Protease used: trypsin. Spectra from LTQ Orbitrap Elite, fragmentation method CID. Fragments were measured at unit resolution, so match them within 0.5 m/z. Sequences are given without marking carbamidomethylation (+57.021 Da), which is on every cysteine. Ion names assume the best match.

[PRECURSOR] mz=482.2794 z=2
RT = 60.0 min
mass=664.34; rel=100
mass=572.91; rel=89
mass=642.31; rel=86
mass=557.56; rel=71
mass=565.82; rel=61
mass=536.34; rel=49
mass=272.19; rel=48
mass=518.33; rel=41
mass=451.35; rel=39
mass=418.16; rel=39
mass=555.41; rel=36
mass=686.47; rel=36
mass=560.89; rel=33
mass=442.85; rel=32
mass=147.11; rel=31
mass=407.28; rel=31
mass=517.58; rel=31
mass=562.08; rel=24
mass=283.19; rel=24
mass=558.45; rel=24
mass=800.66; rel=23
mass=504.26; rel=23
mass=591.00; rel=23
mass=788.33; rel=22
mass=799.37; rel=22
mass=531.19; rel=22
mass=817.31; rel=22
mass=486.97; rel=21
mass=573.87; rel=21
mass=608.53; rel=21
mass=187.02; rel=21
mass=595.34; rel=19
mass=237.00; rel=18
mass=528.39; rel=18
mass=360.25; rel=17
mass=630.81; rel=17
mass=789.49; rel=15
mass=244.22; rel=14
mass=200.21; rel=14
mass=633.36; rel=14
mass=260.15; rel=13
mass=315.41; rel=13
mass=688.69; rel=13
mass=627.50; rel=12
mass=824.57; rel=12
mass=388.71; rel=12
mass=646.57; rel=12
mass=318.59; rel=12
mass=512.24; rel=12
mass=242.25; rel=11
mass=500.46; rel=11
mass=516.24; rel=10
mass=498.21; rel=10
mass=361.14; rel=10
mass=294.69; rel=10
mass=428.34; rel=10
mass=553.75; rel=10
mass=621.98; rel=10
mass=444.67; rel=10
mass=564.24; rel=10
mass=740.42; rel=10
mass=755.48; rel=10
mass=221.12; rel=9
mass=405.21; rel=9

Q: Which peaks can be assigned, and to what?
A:
mz,ion
664.34,y5
536.34,y4
272.19,a3
147.11,y1
407.28,y3
799.37,b7-H2O
187.02,b2
260.15,y2
428.34,b4

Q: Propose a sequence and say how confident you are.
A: [Formyl]-TGLKEFLK
Match probability: 90%

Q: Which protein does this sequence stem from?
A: Apolipoprotein B-100 (APOB, P04114), residues 3156 to 3163.

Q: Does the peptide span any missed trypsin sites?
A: 1 altogether: after K4.

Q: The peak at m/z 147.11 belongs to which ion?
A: The peak at m/z 147.11 comes from y1, that is, the last residue (K), charge 1+.

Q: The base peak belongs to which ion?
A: m/z 664.34 represents y5, namely the last 5 residues (KEFLK), charge 1+.